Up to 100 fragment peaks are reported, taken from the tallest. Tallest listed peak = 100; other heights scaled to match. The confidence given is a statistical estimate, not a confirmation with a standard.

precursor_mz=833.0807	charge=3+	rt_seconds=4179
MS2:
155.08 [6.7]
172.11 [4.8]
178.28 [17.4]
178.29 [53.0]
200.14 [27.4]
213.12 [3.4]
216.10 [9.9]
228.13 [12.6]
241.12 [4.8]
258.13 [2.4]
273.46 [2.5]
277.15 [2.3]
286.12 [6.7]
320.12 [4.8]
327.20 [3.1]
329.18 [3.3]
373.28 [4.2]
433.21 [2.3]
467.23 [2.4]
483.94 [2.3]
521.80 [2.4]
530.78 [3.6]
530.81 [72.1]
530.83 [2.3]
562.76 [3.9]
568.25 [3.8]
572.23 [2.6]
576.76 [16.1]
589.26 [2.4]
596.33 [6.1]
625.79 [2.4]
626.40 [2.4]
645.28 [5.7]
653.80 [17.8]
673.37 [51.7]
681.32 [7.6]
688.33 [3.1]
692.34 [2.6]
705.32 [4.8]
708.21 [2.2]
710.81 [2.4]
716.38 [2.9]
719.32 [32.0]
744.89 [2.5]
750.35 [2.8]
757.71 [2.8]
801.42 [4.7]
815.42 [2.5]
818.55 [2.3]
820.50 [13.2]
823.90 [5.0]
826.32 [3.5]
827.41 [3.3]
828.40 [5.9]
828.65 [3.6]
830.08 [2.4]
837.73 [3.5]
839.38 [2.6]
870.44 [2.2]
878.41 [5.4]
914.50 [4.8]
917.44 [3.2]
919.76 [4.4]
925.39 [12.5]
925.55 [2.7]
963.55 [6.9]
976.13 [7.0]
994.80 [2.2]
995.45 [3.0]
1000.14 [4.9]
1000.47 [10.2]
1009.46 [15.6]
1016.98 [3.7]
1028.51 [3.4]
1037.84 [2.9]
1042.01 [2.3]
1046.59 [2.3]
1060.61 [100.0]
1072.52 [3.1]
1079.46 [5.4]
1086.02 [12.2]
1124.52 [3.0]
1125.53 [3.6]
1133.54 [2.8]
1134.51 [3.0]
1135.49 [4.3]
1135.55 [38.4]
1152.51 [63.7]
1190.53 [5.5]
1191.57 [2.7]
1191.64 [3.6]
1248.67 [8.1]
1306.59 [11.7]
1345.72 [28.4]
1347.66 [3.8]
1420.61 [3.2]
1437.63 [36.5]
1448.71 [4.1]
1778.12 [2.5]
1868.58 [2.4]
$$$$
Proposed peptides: {"NIVDGNHQME[+14.0157]PGMPE[+14.0157]SFNVLLK": "very likely, 90%"}
Modified residues: methylation on E10 and methylation on E15; Elemental formula: C109H173N29O34S2; Calculated mass: 2496.2141 Da; Precursor error: +2.5 ppm; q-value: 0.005; Protein match: DNA-directed RNA polymerase subunit beta (rpoB, P0A8V4); Location: 1307-1328
Ion assignments:
- y3+, 373.28
- y7+, 820.50
- y8+, 963.55
- y9+, 1060.61
- y9++, 530.81
- y10+, 1191.64
- y10++, 596.33
- y11+, 1248.67
- y12+, 1345.72
- y12++, 673.37
- y13++, 744.89
- y18++, 1028.51
- y19++, 1086.02
- y20++, 1135.55
- b2+, 228.13
- b3+, 327.20
- b7+, 750.35
- b8+, 878.41
- b9+, 1009.46
- b10+, 1152.51
- b10++, 576.76
- b12+, 1306.59
- b12++, 653.80
- b13+, 1437.63
- b13++, 719.32
- b15++, 839.38
- y9-H2O++, 521.80
- y14-H2O++, 801.42
- b10-H2O+, 1134.51
- b10-NH3+, 1135.49
- b10-NH3++, 568.25
- b12-NH3++, 645.28
- b13-NH3+, 1420.61
- b13-NH3++, 710.81
- a2+, 200.14
- a10+, 1124.52
- parent-NH3+++, 827.41
- internal-PG, 155.08
- internal-E[+14.0157]P-CO, 213.12
- internal-E[+14.0157]P, 241.12
- internal-PGM, 286.12
- internal-PE[+14.0157]SFN, 589.26
- internal-PE[+14.0157]SFNV, 688.33
- a10+ M+1, 1125.53

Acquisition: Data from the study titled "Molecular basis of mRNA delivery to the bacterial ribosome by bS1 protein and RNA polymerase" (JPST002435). This one is from Escherichia coli. Protease used: trypsin. Instrument used: Orbitrap Fusion Lumos. Fragmentation used: HCD.